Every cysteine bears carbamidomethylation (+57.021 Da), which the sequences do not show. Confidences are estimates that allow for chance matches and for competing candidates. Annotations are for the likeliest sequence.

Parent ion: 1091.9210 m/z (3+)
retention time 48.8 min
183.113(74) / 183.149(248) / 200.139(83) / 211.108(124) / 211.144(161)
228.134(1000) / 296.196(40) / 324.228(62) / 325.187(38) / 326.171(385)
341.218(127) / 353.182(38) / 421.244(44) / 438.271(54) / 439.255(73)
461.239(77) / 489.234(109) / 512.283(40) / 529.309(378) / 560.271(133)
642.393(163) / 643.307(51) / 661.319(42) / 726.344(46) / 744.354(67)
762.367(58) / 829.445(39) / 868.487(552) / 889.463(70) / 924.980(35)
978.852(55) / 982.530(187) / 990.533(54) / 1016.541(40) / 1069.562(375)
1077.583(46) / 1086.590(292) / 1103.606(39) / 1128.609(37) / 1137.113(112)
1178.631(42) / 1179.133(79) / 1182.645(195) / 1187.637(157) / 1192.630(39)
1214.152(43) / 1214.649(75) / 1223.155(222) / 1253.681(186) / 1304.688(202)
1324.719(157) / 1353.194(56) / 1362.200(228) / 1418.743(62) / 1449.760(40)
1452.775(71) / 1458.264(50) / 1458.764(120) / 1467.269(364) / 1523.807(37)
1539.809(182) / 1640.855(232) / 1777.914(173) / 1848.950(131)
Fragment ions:
* 529.31 = y5
* 642.39 = y6 +L
* 868.49 = y8 +PE
* 982.53 = y9 +N
* 1069.56 = y10 +S
* 1182.65 = y11 +L
* 1253.68 = y12 +A
* 1324.72 = y13 +A
* 1452.78 = y14 +Q
* 1539.81 = y15 +S
* 1640.86 = y16 +T
* 1777.91 = y17 +H
* 889.46 = y17^2
* 1848.95 = y18 +A
* 924.98 = y18^2
* 1086.59 = y21^2 +PLL
* 1137.11 = y22^2 +T
* 1187.64 = y23^2 +T
* 1223.16 = y24^2 +A
* 1304.69 = y25^2 +Y
* 1362.20 = y26^2 +D
* 1418.74 = y27^2 +I
* 1467.27 = y28^2 +P
* 1523.81 = y29^2 +L
* 228.13 = b2 +LN
* 341.22 = b3 +L
* 438.27 = b4 +P
* 829.45 = b7 +IDY
* 512.28 = y5-17
* 1077.58 = y21-18^2
* 1128.61 = y22-17^2
* 1178.63 = y23-18^2
* 1179.13 = y23-17^2
* 1214.15 = y24-18^2
* 1214.65 = y24-17^2
* 1353.19 = y26-18^2
* 1458.26 = y28-18^2
* 1458.76 = y28-17^2
* 211.11 = b2-17
* 421.24 = b4-17
* 200.14 = a2
* 183.15 = int LP-28
* 211.14 = int LP
* 324.23 = int LPI
* 325.19 = int NLP
* 326.17 = int PID
* 439.26 = int LPID
* 489.23 = int PIDY
* 560.27 = int PIDYA
* 661.32 = int PIDYAT
Candidates: {"LNLPIDYATTPLLAHTSQAALSNPELPASVR": "near certain"}
PTMs: none | Error: +0.2 ppm | Intensity explained: 92% | Backbone bonds with an ion: 22 of 30 | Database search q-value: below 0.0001 | Organism: Chaetomium thermophilum | Measured neutral mass: 3272.741 Da | Order not fixed by the main ion series: L1-N2, P11-L13, P24-E25, P27-R31

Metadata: Taxon: Thermochaetoides thermophila. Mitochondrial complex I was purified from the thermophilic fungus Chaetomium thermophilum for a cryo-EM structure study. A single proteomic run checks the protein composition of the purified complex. Purified complex I reduced with TCEP, alkylated with IAA, digested on S-Trap, C18 desalted; nanoLC on 50 cm C18 column, 45 min gradient, Orbitrap Fusion Lumos data-dependent HCD. Conditions of this sample: material: purified mitochondrial complex I. Digested with trypsin. Peptides were fragmented with HCD and the spectra were recorded on Orbitrap Fusion Lumos.